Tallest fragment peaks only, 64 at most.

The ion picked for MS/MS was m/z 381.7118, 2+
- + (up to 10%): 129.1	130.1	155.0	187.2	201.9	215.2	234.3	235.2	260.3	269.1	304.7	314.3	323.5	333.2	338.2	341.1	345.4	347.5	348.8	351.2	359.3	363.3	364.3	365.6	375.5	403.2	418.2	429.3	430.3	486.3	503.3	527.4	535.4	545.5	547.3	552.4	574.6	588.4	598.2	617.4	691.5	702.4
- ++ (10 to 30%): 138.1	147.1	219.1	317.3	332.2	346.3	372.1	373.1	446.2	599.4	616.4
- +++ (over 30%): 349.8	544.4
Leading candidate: AM(ox)NIGLK 0.50 / AM(ox)NLGLK 0.50
I/L variants: identical fragment masses.
Fragment annotation (top candidate):
| m/z | ion |
|---|---|
| 129.1 | y1-H2O |
| 130.1 | y1-NH3 |
| 147.1 | y1 |
| 219.1 | b2 |
| 260.3 | y2 |
| 317.3 | y3 |
| 346.3 | y6^2 |
| 418.2 | a4 |
| 430.3 | y4 |
| 446.2 | b4 |
| 486.3 | b5-NH3 |
| 503.3 | b5 |
| 527.4 | y5-NH3 |
| 544.4 | y5 |
| 545.5 | y5 iso1 |
| 588.4 | a6 |
| 599.4 | b6-NH3 |
| 616.4 | b6 |
| 617.4 | b6 iso1 |
| 691.5 | y6 |

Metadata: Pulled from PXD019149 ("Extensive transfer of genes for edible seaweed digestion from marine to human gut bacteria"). The analysed material came from Bacteroides thetaiotaomicron. Sample details: strain: 3731. Digestion enzyme: trypsin. Tandem mass spectra were obtained on LTQ Orbitrap Classic by means of CID fragmentation. Fragment m/z values are accurate only to about 0.5.